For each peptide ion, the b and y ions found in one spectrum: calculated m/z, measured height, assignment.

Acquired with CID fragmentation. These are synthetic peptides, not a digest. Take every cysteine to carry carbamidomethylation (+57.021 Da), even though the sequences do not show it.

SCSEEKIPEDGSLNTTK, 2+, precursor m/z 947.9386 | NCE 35
335.102|5 "b3"; 349.208|9 "y3"; 418.211|2 "y8²⁺"; 463.251|14 "y4"; 464.145|18 "b4"; 466.213|4 "b8²⁺"; 531.259|2 "y10²⁺"; 576.335|15 "y5"
588.248|4 "b10²⁺"; 593.187|61 "b5"; 616.759|2 "b11²⁺"; 651.849|6 "y12²⁺"; 660.275|2 "b12²⁺"; 663.367|8 "y6"; 716.370|6 "y13²⁺"; 720.389|187 "y7"
721.282|122 "b6"; 773.838|3 "b14²⁺"; 780.891|6 "y14²⁺"; 824.362|30 "b15²⁺"; 824.407|30 "y15²⁺"; 834.366|586 "b7"; 835.416|185 "y8"; 874.886|9 "b16²⁺"
904.423|11 "y16²⁺"; 931.419|11 "b8"; 964.458|27 "y9"; 1061.511|999 "y10"; 1174.595|157 "y11"; 1175.489|197 "b10"; 1232.510|4 "b11"; 1302.690|63 "y12"
1319.542|6 "b12"; 1431.733|28 "y13"; 1432.626|28 "b13"; 1546.669|13 "b14"; 1560.775|4 "y14"; 1647.717|14 "b15"; 1647.807|14 "y15"; 1748.764|5 "b16"

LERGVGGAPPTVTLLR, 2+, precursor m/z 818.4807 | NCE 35
243.134|29 "b2"; 288.203|46 "y2"; 399.235|164 "b3"; 401.287|33 "y3"; 419.233|24 "b9²⁺"; 456.257|32 "b4"; 484.300|86 "y9²⁺"; 502.335|90 "y4"
518.283|31 "b11²⁺"; 541.322|40 "y11²⁺"; 555.325|65 "b5"; 567.817|115 "b12²⁺"; 601.403|149 "y5"; 612.346|60 "b6"; 618.341|59 "b13²⁺"; 619.367|55 "y13²⁺"
669.368|92 "b7"; 697.417|999 "y14²⁺"; 702.451|94 "y6"; 731.425|91 "b15²⁺"; 740.405|473 "b8"; 799.504|65 "y7"; 837.458|22 "b9"; 896.556|745 "y8"
967.594|74 "y9"; 1024.615|105 "y10"; 1035.558|280 "b11"; 1081.636|275 "y11"; 1134.627|122 "b12"; 1180.705|74 "y12"; 1235.674|61 "b13"; 1237.726|473 "y13"
1348.758|62 "b14"; 1393.827|15 "y14"; 1461.842|258 "b15"

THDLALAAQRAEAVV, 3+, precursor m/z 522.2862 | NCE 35
217.155|19 "y2"; 234.116|1 "b4²⁺"; 239.114|1 "b2"; 288.192|27 "y3"; 326.177|1 "b6²⁺"; 354.141|2 "b3"; 361.695|6 "b7²⁺"; 397.214|14 "b8²⁺"
417.234|15 "y4"; 422.238|8 "y8²⁺"; 457.756|6 "y9²⁺"; 461.243|9 "b9²⁺"; 467.225|8 "b4"; 488.271|12 "y5"; 514.298|21 "y10²⁺"; 538.262|2 "b5"
539.294|21 "b10²⁺"; 549.817|1 "y11²⁺"; 574.812|52 "b11²⁺"; 606.359|1 "y12²⁺"; 639.333|240 "b12²⁺"; 644.373|7 "y6"; 651.346|6 "b6"; 674.852|700 "b13²⁺"
722.383|4 "b7"; 724.386|999 "b14²⁺"; 732.402|1 "y14²⁺"; 772.431|5 "y7"; 793.420|2 "b8"; 843.468|3 "y8"; 914.505|1 "y9"; 921.479|1 "b9"
1077.580|1 "b10"; 1348.697|1 "b13"

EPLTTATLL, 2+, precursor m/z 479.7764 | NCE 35
227.103|10 "b2"; 245.186|282 "y2"; 340.187|42 "b3"; 346.234|114 "y3"; 417.271|308 "y4"; 518.318|2 "y5"; 542.282|184 "b5"; 613.319|124 "b6"
619.366|1 "y6"; 714.367|194 "b7"; 732.450|13 "y7"; 827.451|999 "b8"; 829.503|13 "y8"

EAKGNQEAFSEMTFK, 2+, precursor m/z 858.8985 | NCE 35
294.181|62 "y2"; 329.182|28 "b3"; 379.177|8 "b7²⁺"; 386.203|17 "b4"; 395.229|67 "y3"; 445.210|8 "y7²⁺"; 488.230|10 "b9²⁺"; 500.246|39 "b5"
526.269|156 "y4"; 531.746|6 "b10²⁺"; 596.267|21 "b11²⁺"; 628.305|53 "b6"; 655.312|98 "y5"; 661.788|19 "b12²⁺"; 666.300|16 "y11²⁺"; 694.811|53 "y12²⁺"
712.312|67 "b13²⁺"; 742.344|365 "y6"; 757.348|76 "b7"; 758.859|999 "y13²⁺"; 794.377|664 "y14²⁺"; 828.385|105 "b8"; 889.412|250 "y7"; 960.450|323 "y8"
975.453|80 "b9"; 1062.485|36 "b10"; 1089.492|280 "y9"; 1191.528|64 "b11"; 1217.551|89 "y10"; 1322.568|61 "b12"; 1331.594|81 "y11"; 1388.615|434 "y12"
1423.616|67 "b13"; 1516.710|12 "y13"; 1570.684|61 "b14"; 1587.747|14 "y14"

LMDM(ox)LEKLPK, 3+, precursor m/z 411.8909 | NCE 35
147.113|3 "y1"; 179.128|1 "y3²⁺"; 243.176|4 "y4²⁺"; 244.166|13 "y2"; 245.132|53 "b2"; 357.250|8 "y3"; 360.159|12 "b3"; 437.757|44 "y7²⁺"
439.212|5 "b7²⁺"; 485.345|11 "y4"; 495.270|999 "y8²⁺"; 495.754|999 "b8²⁺"; 507.194|5 "b4"; 544.280|7 "b9²⁺"; 560.791|704 "y9²⁺"; 614.387|4 "y5"
620.278|4 "b5"; 727.471|5 "y6"; 749.321|3 "b6"; 874.507|1 "y7"; 877.416|7 "b7"; 989.534|1 "y8"; 990.500|3 "b8"

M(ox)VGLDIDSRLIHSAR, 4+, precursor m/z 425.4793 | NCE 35
157.421|2 "y4³⁺"; 167.098|1 "y3²⁺"; 175.119|2 "y1"; 195.115|1 "y5³⁺"; 235.627|17 "y4²⁺"; 246.156|5 "y2"; 247.111|64 "b2"; 284.844|1 "y7³⁺"
292.169|2 "y5²⁺"; 304.133|20 "b3"; 313.854|515 "y8³⁺"; 333.188|39 "y3"; 348.711|2 "y6²⁺"; 352.197|18 "y9³⁺"; 389.891|355 "y10³⁺"; 417.217|16 "b4"
456.243|24 "b12³⁺"; 465.928|42 "y12³⁺"; 470.247|59 "y4"; 470.278|59 "y8²⁺"; 484.935|999 "y13³⁺"; 485.254|999 "b13³⁺"; 502.247|7 "b9²⁺"; 508.933|1 "b14³⁺"
517.958|95 "y14³⁺"; 527.791|63 "y9²⁺"; 532.244|62 "b5"; 558.790|8 "b10²⁺"; 583.331|9 "y5"; 584.333|21 "y10²⁺"; 615.332|4 "b11²⁺"; 641.847|82 "y11²⁺"
645.328|3 "b6"; 683.861|2 "b12²⁺"; 696.415|27 "y6"; 698.389|6 "y12²⁺"; 726.900|2 "y13²⁺"; 727.377|2 "b13²⁺"; 760.355|47 "b7"; 762.896|3 "b14²⁺"
1116.572|1 "b10"